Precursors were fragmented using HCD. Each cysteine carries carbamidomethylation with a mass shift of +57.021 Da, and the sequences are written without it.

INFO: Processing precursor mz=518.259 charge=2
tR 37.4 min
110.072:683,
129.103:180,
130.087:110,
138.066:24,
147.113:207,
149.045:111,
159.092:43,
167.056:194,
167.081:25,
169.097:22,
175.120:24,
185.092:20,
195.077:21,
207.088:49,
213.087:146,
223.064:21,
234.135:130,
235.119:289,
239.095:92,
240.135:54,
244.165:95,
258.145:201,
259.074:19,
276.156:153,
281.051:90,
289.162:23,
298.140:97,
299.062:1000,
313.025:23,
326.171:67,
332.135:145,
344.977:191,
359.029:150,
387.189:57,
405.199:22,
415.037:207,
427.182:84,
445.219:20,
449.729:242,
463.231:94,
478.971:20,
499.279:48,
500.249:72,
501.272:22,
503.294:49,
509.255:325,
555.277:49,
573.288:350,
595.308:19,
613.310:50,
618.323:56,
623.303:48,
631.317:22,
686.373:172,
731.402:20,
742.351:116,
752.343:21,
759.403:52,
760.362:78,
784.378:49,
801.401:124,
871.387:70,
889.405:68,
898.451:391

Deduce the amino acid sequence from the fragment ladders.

Neutral mass 1034.503 Da (precursor m/z 518.259, 2+).

Reading the y ions from the C-terminus, with water plus a proton (19.018) as the start:
y1 147.113: +128.095 = K
y2 276.156: +129.043 = E
y3 405.199: +129.043 = E
y5 573.288: +168.089 = possibly A + P (order not shown)
y6 686.373: +113.085 = L/I
y7 801.401: +115.028 = D
y8 898.451: +97.050 = P
Remaining mass between the last y ion and MH+: 137.06 = H

The b ions, taken from the N-terminus, build up from a proton (1.007):
b2 235.119: +234.112 = possibly A + Y, or F + S, or H + P (order not shown)
b4 463.231: +228.112 = possibly D + L/I, or E + V, or M + P (order not shown)
b6 631.317: +168.086 = possibly A + P (order not shown)
b7 760.362: +129.045 = E
b8 889.405: +129.043 = E
MH+ minus water minus the last b ion: 128.10 = K

Result: HPDL[gap 168.086]EEK, incomplete where a mass is shown. Leu and Ile weigh the same, so both are written L.

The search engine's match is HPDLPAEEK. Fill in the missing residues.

Gap 168.086 -> PA (168.090)
The peptide's calculated mass is 1034.503 Da.

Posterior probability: 99%
Explained peaks: 147.113 (y1), 276.156 (y2), 405.199 (y3), 573.288 (y5), 686.373 (y6), 801.401 (y7), 898.451 (y8), 449.729 (y8++), 235.119 (b2), 463.231 (b4), 631.317 (b6), 760.362 (b7), 889.405 (b8), 129.103 (y1-H2O), 130.087 (y1-NH3), 258.145 (y2-H2O), 387.189 (y3-H2O), 555.277 (y5-H2O), 784.378 (y7-NH3), 332.135 (b3-H2O), 445.219 (b4-H2O), 613.310 (b6-H2O), 742.351 (b7-H2O), 871.387 (b8-H2O), 509.255 (precursor-H2O++), 169.097 (internal PA), 185.092 (internal PD-CO), 213.087 (internal PD), 298.140 (internal PAE), 326.171 (internal PDL), 427.182 (internal PAEE), 623.303 (internal PDLPAE), 110.072 (Imm-H)